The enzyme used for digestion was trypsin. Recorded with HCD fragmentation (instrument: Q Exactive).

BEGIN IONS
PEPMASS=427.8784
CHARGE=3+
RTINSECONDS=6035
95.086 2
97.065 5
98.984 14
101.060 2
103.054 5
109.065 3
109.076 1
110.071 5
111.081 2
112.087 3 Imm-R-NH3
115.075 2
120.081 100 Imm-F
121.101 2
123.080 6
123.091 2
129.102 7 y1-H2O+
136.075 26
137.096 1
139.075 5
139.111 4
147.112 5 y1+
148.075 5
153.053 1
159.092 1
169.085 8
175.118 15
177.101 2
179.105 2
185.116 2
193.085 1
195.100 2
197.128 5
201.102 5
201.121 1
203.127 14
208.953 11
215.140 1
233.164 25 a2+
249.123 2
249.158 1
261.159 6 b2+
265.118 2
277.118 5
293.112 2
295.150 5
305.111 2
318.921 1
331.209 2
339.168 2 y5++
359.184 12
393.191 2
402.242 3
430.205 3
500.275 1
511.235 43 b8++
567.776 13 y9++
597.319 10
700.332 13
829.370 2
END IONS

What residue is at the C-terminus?
Lysine, i.e. K.

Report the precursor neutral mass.
The calculation (m/z − 1.00728) × 3 returns 1280.613 Da.

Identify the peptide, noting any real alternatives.
FLEQSMRENK (85%); or none of these (15%)

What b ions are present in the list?
b2 and b8.

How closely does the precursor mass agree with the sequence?
Theoretical m/z 427.8801; mass error -3.9 ppm.

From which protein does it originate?
Rho guanine nucleotide exchange factor 17 (Arhgef17, Q80U35), residues 1181 to 1190.

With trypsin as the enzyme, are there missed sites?
1 (after R7).